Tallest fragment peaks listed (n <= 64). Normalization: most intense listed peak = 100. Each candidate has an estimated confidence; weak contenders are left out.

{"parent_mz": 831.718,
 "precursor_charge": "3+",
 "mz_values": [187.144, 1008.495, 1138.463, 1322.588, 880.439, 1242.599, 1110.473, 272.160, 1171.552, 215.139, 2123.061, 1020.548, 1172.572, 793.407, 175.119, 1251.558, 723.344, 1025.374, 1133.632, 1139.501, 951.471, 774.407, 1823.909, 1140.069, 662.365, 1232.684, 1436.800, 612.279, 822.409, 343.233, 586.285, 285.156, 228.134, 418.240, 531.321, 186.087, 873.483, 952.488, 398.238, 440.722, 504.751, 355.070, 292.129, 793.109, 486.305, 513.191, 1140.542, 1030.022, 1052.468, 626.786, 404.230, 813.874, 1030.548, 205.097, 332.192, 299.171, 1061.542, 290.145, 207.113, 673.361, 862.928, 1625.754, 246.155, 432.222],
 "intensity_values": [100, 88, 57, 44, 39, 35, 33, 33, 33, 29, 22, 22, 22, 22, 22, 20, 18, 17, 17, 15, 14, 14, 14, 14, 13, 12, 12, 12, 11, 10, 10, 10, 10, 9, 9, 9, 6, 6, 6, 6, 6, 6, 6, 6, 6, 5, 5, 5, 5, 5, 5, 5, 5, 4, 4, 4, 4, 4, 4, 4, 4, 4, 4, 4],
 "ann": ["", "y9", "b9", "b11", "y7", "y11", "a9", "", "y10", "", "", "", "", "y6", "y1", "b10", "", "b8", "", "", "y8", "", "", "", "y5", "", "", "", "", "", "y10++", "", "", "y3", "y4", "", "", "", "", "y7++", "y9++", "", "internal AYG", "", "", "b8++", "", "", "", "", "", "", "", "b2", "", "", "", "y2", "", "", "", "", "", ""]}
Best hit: FGEMERDC(+57.02)LIAYGASMMLKDR
Certainty: 0.99
Modified residues: carbamidomethylation on C8; Theoretical neutral mass: 2492.1320 Da; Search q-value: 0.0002; Protein match: DNA-directed RNA polymerase subunit beta (rpoB, A0A060HG39); Observed mass: 2492.132 Da

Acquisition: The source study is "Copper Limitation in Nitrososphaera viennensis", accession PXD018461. Organism of origin: Nitrososphaera viennensis EN76. Experimental condition: strain: EN76; material: cells; treatment: copper limitation (TETA chelator); time: 13 days; extract: TRIzol protein extract. Digestion enzyme: trypsin. Source instrument: Q Exactive Plus. The software merged each recognised isotope cluster into one peak at charge 1.